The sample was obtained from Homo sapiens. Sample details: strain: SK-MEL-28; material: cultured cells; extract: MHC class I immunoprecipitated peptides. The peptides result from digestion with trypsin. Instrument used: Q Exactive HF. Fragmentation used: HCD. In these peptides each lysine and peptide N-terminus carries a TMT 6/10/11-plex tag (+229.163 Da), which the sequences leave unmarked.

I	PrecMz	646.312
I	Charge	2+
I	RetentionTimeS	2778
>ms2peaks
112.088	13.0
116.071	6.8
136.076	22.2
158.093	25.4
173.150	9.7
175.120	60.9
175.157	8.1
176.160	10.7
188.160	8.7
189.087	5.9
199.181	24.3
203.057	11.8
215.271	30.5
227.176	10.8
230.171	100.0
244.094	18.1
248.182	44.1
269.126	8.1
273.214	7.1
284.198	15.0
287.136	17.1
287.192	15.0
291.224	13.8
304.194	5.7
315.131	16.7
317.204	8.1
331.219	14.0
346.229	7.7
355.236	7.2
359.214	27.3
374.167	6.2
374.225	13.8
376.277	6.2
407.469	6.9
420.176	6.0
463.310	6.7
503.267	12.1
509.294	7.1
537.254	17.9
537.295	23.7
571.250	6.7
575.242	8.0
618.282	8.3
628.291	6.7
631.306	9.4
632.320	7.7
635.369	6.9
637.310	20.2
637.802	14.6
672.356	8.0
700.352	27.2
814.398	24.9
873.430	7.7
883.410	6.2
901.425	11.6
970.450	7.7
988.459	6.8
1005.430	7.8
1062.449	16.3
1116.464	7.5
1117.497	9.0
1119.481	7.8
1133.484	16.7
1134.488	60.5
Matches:
1) GSYYNSSER | confident, 99%
Modified residues: only the fixed ones | Chemical formula: C52[13C]4H83N14[15N]O20 | Bonds covered: 7 of 8 | From protein: E3 ubiquitin-protein ligase TRIM11 (TRIM11, Q96F44) | Location: 384-392 | Cleavage: one end was not made by the enzyme | Order not fixed by the main ion series: none
Explained peaks: 112.088 -> Imm-R-NH3, 136.076 -> Imm-Y, 158.093 -> y1-NH3, 175.120 -> y1, 230.171 -> cleaved tag, 287.136 -> y2-NH3, 287.192 -> b1, 346.229 -> a2, 374.167 -> y3-NH3, 374.225 -> b2, 509.294 -> a3, 575.242 -> y5-NH3, 637.310 -> prec-H2O 2+, 637.802 -> prec-NH3 2+, 672.356 -> a4, 700.352 -> b4, 814.398 -> b5, 873.430 -> a6, 883.410 -> b6-H2O, 901.425 -> b6, 970.450 -> b7-H2O, 988.459 -> b7, 1005.430 -> y8, 1117.497 -> b8